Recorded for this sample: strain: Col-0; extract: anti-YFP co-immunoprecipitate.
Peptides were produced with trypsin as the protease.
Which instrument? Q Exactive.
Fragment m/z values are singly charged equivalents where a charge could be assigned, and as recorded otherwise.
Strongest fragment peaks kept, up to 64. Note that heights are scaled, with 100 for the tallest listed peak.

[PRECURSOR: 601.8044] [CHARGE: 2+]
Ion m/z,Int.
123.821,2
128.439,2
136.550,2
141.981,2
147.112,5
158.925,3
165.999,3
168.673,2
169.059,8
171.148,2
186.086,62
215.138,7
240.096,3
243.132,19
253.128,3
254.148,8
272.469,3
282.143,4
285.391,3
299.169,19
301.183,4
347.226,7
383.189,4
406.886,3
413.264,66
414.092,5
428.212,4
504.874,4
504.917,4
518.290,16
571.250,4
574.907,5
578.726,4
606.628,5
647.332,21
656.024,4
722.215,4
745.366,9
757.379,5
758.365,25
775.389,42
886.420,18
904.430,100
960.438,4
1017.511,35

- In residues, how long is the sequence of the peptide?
  11 residues long.

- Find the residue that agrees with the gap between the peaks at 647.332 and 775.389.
  That is a gap of 128.057, so it matches glutamine (Q) (residue mass 128.059).

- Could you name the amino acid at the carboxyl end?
  Lysine, i.e. K.

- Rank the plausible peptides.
  1. ANIEQEGNTVK, 99%

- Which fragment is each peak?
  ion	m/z
y1	147.112
y3	347.226
y5	518.290
y6	647.332
y7	775.389
y8	904.430
y9	1017.511
b2	186.086
b3	299.169
b4	428.212
y7-H2O	757.379
y7-NH3	758.365
y8-H2O	886.420
b2-NH3	169.059
b3-NH3	282.143
internal-IE-CO	215.138
internal-IE	243.132

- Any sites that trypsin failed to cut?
  There are none.

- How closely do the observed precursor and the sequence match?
  By calculation the m/z is 601.8042, which means an error of +0.3 ppm.

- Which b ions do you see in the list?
  b2, b3 and b4.

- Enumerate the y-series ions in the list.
  y1, y3, y5, y6, y7, y8 and y9.